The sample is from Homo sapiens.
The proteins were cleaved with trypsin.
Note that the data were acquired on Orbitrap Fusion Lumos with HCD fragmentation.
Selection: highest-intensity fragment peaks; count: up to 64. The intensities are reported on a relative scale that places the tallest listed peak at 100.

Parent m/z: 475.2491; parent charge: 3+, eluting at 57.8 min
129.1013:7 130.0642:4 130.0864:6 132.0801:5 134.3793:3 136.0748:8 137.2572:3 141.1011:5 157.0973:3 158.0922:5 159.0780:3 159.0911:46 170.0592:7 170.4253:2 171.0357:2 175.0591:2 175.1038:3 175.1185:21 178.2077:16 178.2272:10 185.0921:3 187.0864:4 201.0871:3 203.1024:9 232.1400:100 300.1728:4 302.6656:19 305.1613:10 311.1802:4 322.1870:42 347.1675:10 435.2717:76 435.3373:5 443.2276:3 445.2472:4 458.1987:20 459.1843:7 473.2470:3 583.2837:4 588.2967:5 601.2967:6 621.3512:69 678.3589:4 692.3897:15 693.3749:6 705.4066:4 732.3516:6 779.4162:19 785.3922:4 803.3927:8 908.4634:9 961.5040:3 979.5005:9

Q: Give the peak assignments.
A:
  158.0922 y1-NH3
  159.0780 int(SA)
  159.0911 immonium W
  175.1185 y1
  185.0921 b2-H2O
  201.0871 int(AE)
  203.1024 b2
  300.1728 int(WL)
  302.6656 y4-NH3²⁺
  305.1613 y2-NH3
  311.1802 y4²⁺
  322.1870 y2
  435.2717 y3
  443.2276 int(K(gg)AE)
  445.2472 b3
  621.3512 y4
  692.3897 y5
  732.3516 b6
  779.4162 y6
  803.3927 b7
  908.4634 y7
  979.5005 y8

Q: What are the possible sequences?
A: TTK(gg)AESAWLFR (prob. 0.99)